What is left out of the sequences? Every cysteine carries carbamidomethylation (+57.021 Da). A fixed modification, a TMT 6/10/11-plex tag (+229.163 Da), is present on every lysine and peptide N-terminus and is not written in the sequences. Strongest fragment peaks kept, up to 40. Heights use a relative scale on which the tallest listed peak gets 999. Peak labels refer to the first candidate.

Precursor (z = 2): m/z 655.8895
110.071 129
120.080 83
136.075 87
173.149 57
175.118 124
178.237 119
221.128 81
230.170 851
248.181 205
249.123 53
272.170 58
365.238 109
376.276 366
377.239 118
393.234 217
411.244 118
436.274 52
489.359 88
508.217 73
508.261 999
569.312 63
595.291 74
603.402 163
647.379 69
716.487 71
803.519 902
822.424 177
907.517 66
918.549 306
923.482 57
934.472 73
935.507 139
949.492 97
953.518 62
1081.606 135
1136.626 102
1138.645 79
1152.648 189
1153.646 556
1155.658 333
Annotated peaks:
136.075: Y immonium
230.170: tag ion
365.238: a1
376.276: y1
393.234: b1
489.359: y2
508.261: b2
595.291: b3
603.402: y3
647.379: prec-NH3++
716.487: y4
803.519: y5
822.424: b5
918.549: y6
935.507: b6
Peptide matches:
  YN(deam)SLNLK | 0.99
Modified residues: deamidation on N2
Molecular formula: C54[13C]8H101N11[15N]2O17
Calculated monoisotopic mass: 1309.7647 Da
Share of listed intensity explained: 60%
Cleavages seen: 6 of 6
Protein: C-1-tetrahydrofolate synthase, cytoplasmic (MTHFD1, A0ABI8A560)
Residues: 307-313
Species: Felis catus
Residues whose order the peaks leave open: none

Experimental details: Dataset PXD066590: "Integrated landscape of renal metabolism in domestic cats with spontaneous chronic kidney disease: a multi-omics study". Species: Felis catus. Conditions of this sample: material: kidney cortex. The proteins were cleaved with trypsin. Recorded on Orbitrap Fusion Lumos.